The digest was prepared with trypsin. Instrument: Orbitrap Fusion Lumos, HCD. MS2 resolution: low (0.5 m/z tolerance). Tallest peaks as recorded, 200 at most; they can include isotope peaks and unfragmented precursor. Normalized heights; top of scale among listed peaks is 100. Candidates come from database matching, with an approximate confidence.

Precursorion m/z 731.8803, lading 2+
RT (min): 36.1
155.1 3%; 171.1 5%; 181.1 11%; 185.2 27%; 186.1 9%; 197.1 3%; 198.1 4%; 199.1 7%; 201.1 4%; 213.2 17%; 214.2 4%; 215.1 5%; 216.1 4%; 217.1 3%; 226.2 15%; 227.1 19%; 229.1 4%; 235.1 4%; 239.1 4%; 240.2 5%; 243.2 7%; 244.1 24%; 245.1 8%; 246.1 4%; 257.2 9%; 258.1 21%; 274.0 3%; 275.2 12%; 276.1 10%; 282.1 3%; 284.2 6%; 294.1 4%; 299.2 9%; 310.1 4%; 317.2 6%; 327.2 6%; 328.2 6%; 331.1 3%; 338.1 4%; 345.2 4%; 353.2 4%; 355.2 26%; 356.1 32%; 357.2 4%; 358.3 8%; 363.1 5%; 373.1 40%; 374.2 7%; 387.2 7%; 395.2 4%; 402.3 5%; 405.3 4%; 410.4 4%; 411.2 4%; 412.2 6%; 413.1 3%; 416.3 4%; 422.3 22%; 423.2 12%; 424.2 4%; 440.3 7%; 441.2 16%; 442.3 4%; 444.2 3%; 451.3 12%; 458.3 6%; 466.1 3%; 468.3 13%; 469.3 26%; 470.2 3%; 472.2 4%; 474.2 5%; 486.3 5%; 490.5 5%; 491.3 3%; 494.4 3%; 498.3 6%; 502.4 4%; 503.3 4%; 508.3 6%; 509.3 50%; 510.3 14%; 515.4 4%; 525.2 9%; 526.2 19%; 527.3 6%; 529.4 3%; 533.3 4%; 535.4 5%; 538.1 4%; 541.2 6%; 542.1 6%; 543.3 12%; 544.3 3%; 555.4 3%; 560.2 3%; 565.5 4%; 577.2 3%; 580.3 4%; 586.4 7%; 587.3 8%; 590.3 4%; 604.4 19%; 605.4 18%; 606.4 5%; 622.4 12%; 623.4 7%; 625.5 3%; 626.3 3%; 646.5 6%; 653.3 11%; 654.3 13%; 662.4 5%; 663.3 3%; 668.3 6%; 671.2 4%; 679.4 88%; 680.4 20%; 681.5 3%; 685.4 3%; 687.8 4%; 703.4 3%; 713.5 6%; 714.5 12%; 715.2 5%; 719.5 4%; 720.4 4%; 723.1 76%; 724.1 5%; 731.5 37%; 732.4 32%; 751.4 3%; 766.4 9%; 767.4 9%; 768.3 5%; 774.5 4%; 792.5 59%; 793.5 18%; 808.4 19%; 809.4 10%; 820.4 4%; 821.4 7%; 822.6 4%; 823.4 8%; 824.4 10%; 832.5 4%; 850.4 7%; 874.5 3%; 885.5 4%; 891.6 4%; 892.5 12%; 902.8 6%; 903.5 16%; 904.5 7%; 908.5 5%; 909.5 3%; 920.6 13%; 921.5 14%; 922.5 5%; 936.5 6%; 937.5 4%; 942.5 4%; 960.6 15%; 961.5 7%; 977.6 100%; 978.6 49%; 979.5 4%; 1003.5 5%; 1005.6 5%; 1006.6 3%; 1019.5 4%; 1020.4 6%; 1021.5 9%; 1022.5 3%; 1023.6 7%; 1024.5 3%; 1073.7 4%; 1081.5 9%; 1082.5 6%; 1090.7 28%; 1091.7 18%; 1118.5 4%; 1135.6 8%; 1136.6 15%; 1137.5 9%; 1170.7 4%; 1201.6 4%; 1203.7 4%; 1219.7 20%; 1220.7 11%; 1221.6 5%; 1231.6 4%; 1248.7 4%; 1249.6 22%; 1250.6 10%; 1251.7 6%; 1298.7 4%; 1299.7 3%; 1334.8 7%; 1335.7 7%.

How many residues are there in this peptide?
Length: 13 residues.

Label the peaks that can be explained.
y2 275.2
y3 422.3
y4 509.3
y5 622.4
y6 679.4
y7 792.5
y8 920.6
y9 977.6
y10 1090.7
y11 1219.7
y12 1334.8
b2 244.1
b3 373.1
b4 486.3
b5 543.3
y2-H2O 257.2
y2-NH3 258.1
y3-NH3 405.3
y5-H2O 604.4
y6-NH3 662.4
y8-NH3 903.5
y9-NH3 960.6
y10-NH3 1073.7
b2-H2O 226.2
b2-NH3 227.1
b3-H2O 355.2
b3-NH3 356.1
b4-H2O 468.3
b4-NH3 469.3
b5-H2O 525.2
b5-NH3 526.2
b6-H2O 653.3
b6-NH3 654.3
b7-H2O 766.4
b7-NH3 767.4
b8-H2O 823.4
b8-NH3 824.4
b9-H2O 936.5
a3 345.2
a4 458.3
precursor-H2O++ 723.1
b3-NH3 iso1 357.2
b3 iso1 374.2
b4-NH3 iso1 470.2
y4 iso1 510.3
b5-NH3 iso1 527.3
b5 iso1 544.3
y6 iso1 680.4
b7-NH3 iso1 768.3
y7 iso1 793.5
y8-NH3 iso1 904.5
y9-NH3 iso1 961.5
y9 iso1 978.6
y10 iso1 1091.7
y11 iso1 1220.7
y12 iso1 1335.7

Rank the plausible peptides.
{"QDELGQLGLSFQK": "99%"}